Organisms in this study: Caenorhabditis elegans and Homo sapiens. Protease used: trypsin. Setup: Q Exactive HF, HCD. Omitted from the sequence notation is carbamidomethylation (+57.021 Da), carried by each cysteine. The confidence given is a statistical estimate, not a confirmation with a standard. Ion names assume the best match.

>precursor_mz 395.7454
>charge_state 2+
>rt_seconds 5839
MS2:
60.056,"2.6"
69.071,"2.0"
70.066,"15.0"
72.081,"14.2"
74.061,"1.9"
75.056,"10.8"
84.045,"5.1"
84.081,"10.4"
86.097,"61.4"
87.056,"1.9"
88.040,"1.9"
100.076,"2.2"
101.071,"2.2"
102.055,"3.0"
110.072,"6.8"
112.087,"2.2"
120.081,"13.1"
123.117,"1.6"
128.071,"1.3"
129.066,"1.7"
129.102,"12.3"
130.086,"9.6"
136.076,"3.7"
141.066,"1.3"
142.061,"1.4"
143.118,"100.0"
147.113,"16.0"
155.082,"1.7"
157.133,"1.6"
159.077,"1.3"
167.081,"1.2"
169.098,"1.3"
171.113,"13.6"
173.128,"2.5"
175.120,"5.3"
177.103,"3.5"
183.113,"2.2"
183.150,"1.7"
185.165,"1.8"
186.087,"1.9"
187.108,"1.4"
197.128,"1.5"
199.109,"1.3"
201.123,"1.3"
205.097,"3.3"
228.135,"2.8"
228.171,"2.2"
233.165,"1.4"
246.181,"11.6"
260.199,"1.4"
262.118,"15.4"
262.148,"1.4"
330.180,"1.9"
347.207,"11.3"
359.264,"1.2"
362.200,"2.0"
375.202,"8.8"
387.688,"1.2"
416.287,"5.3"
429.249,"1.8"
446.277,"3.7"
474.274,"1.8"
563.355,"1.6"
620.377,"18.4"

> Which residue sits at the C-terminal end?
Lysine, symbol K.

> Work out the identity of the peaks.
72.081: imm(V)
84.081: imm(K-NH3)
86.097: imm(L/I)
120.081: imm(F)
129.102: y1-H2O
130.086: y1-NH3
143.118: a2
147.113: y1
171.113: b2
177.103: int(GF-CO)
205.097: int(GF)
228.135: b3
228.171: y2-H2O
246.181: y2
262.118: int(GFG)
347.207: a4
359.264: y3
375.202: b4
416.287: y4
563.355: y5
620.377: y6

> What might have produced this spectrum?
GIGFGLVK 0.99

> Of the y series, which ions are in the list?
y1, y2, y3, y4, y5 and y6.

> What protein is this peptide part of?
DeHydrogenases, Short chain (C30G12.2, Q09486, Caenorhabditis elegans), residues 39 to 46.